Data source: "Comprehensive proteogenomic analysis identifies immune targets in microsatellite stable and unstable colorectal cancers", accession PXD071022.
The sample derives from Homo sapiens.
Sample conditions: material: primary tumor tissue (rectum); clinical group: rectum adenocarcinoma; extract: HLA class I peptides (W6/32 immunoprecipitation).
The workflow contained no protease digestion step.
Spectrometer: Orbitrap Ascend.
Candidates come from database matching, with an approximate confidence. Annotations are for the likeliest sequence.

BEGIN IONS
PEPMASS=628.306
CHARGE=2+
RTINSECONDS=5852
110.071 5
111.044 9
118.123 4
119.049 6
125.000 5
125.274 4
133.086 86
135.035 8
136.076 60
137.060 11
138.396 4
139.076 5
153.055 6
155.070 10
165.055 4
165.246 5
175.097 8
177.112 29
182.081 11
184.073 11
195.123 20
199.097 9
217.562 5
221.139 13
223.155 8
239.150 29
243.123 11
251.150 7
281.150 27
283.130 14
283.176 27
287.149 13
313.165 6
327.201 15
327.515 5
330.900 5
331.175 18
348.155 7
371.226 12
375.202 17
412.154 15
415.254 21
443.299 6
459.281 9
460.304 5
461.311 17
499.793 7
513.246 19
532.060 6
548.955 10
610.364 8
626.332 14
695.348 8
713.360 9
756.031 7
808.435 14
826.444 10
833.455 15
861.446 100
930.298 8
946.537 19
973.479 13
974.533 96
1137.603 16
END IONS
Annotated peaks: y1 +Y (182.081), y2 +T (283.130), b2 +HL (251.150), b4 +DF (513.246), b5 +I (626.332), b6 +S (713.360), b7 +I (826.444), b8 +M[Oxidation] (973.479), y3-H2O (412.154), b6-H2O (695.348), b7-H2O (808.435), a2 (223.155), imm(H) (110.071), imm(Y) (136.076)
Rank 1: HLDFISIM[Oxidation]TY (high, 99%)
Molecular formula: C58H86N12O17S | Calculated monoisotopic mass: 1254.5955 Da | Share of listed intensity explained: 21% | Backbone bonds with an ion: 7 of 9 | Observed mass: 1254.597 Da | Order not fixed by the main ion series: H1-L2, D3-F4